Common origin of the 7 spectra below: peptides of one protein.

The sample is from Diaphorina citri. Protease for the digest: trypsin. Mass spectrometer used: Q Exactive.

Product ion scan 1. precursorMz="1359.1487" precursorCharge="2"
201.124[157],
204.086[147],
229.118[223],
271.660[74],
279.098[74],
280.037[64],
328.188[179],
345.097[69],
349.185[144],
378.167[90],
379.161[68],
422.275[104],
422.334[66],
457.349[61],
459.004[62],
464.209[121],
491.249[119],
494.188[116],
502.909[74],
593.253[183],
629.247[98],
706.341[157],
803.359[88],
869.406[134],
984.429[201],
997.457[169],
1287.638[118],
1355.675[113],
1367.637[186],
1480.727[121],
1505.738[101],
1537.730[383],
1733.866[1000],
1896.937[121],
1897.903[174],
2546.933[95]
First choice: DIVYDSQYPVGLEQIQYLEDSSR
Certainty: confident, 99%
Also possible: none found
Peaks accounted for: y3 349.185; y4 464.209; y5 593.253; y6 706.341; y7 869.406; y8 997.457; y11 1367.637; y12 1480.727; y13 1537.730; y15 1733.866; y16 1896.937; b2 229.118; b3 328.188; b4 491.249; b8 984.429; b7-18 803.359; a2 201.124; internal-YD 279.098; internal-VYD 378.167; internal-SQY 379.161; internal-YDSQ 494.188

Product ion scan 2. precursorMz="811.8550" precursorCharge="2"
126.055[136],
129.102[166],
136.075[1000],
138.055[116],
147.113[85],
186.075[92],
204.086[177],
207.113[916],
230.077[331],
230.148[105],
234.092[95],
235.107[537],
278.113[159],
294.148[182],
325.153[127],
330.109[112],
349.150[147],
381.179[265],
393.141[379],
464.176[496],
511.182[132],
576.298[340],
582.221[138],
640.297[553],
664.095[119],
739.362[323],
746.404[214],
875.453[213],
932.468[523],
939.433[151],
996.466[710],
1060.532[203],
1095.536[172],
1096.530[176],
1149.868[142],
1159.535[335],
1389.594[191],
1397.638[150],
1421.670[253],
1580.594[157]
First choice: AYNDYGEAVTSASM[Oxidation]K
Certainty: confident, 99%
Also possible: none found
Peaks accounted for: y1 147.113; y2 294.148; y3 381.179; y6 640.297; y7 739.362; y10 996.466; y11 1159.535; b2 235.107; b3 349.150; b4 464.176; y1-18 129.102; y2-64 230.148; y6-64 576.298; y8-64 746.404; y10-64 932.468; y11-64 1095.536; a2 207.113; internal-ND 230.077; internal-YN 278.113; internal-YND 393.141; Y immonium 136.075; y11-64 isotope 1096.530

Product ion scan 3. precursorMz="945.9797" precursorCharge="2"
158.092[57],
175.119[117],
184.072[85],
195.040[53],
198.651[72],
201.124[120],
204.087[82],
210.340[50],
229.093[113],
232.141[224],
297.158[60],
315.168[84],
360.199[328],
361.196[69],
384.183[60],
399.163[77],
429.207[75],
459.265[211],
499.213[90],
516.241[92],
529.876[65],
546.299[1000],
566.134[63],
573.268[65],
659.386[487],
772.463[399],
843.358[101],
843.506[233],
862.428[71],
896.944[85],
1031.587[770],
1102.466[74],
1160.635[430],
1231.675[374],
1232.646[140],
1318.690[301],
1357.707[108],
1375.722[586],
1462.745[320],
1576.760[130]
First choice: VTNNSGSAESTALLSVQGR
Certainty: confident, 99%
Also possible: none found
Peaks accounted for: y1 175.119; y2 232.141; y3 360.199; y4 459.265; y5 546.299; y6 659.386; y7 772.463; y8 843.506; y10 1031.587; y11 1160.635; y12 1231.675; y13 1318.690; y14 1375.722; y15 1462.745; b2 201.124; b3 315.168; b4 429.207; b5 516.241; b6 573.268; y1-17 158.092; y14-18 1357.707; b3-18 297.158; b5-17 499.213; b9-17 843.358; b12-17 1102.466; internal-NN 229.093

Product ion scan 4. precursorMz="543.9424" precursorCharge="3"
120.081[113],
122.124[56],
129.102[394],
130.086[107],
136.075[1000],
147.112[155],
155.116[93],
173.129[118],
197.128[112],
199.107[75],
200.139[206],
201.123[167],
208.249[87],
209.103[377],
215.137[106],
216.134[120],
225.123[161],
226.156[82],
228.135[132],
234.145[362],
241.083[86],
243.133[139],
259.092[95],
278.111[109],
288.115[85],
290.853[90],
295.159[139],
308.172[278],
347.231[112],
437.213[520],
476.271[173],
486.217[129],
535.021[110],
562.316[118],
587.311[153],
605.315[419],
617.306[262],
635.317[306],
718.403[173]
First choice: AHVEPTYNIEEISK
Certainty: confident, 99%
Also possible: none found
Peaks accounted for: y1 147.112; y2 234.145; y3 347.231; y4 476.271; y5 605.315; y6 718.403; b2 209.103; b3 308.172; b4 437.213; b6 635.317; y1-18 129.102; y1-17 130.086; y2-18 216.134; y5-18 587.311; b6-18 617.306; internal-IS-28 173.129; internal-PT 199.107; internal-NI-28 200.139; internal-IS 201.123; internal-IE-18 225.123; internal-NI 228.135; internal-EE-18 241.083; internal-IE 243.133; internal-EE 259.092; internal-NIEE 486.217; Y immonium 136.075

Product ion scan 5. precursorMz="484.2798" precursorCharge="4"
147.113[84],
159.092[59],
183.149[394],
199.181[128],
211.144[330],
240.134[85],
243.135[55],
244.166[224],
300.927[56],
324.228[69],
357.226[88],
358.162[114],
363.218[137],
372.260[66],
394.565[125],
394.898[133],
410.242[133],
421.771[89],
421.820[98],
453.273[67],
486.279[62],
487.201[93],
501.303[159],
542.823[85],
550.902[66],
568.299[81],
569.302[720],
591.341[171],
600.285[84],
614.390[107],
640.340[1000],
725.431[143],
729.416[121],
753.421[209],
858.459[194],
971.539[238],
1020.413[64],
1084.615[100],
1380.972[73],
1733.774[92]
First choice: SLRPDALPLIEDLEKPK
Certainty: confident, 99%
Also possible: none found
Peaks accounted for: y1 147.113; y2 244.166; y3 372.260; y4 501.303; y5 614.390; y6 729.416; y7 858.459; y8 971.539; y8^2 486.279; y9 1084.615; y9^2 542.823; y10^2 591.341; y10^3 394.565; b3 357.226; b5 569.302; b6 640.340; b7 753.421; a7 725.431; internal-LP-28 183.149; internal-LP 211.144; internal-IE 243.135; internal-LPL 324.228; internal-IED 358.162; internal-PLIE 453.273; internal-EDLE 487.201; internal-PLIED 568.299; y10^3 isotope 394.898

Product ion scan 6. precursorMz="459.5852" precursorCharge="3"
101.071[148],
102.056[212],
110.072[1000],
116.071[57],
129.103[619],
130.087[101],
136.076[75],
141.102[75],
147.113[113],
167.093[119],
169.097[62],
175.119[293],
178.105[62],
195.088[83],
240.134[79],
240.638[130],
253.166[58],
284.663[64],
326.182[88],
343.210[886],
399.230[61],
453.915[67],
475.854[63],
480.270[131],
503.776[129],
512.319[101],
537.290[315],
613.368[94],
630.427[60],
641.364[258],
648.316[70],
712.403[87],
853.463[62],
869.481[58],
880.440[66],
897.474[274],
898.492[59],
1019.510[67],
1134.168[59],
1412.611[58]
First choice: IRELEAQGHPAR
Certainty: confident, 99%
Also possible: none found
Peaks accounted for: y1 175.119; y3 343.210; y4 480.270; y4^2 240.638; y5 537.290; b4 512.319; b5 641.364; b6 712.403; b8 897.474; y3-17 326.182; y6-17 648.316; b2-17 253.166; a5 613.368; a8 869.481; parent-17^3 453.915; internal-PA-28 141.102; internal-GH-28 167.093; internal-PA 169.097; internal-GH 195.088; Q immonium 101.071; E immonium 102.056; H immonium 110.072

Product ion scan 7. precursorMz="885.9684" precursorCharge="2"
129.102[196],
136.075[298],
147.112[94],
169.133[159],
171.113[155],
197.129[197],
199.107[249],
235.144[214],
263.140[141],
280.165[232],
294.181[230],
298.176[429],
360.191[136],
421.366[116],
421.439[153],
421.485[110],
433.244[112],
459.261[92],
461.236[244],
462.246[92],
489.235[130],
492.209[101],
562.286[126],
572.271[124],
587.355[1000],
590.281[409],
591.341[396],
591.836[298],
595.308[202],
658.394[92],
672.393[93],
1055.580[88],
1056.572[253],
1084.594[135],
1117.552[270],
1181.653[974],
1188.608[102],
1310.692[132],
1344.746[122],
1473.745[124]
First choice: TPVYEPPESLAPPVFK
Certainty: confident, 99%
Also possible: none found
Peaks accounted for: y1 147.112; y2 294.181; y5 587.355; y6 658.394; y10 1084.594; y11 1181.653; y12 1310.692; y13 1473.745; b2 199.107; b3 298.176; b4 461.236; b5 590.281; y1-18 129.102; b3-18 280.165; b5-18 572.271; a2 171.113; a4 433.244; a5 562.286; internal-PV-28 169.133; internal-PV 197.129; internal-VY-28 235.144; internal-VY 263.140; internal-PVY 360.191; internal-PVYE 489.235; internal-PPESLA 595.308; Y immonium 136.075

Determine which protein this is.
LOW QUALITY PROTEIN: titin (LOC103524768, A0A3Q0IN52).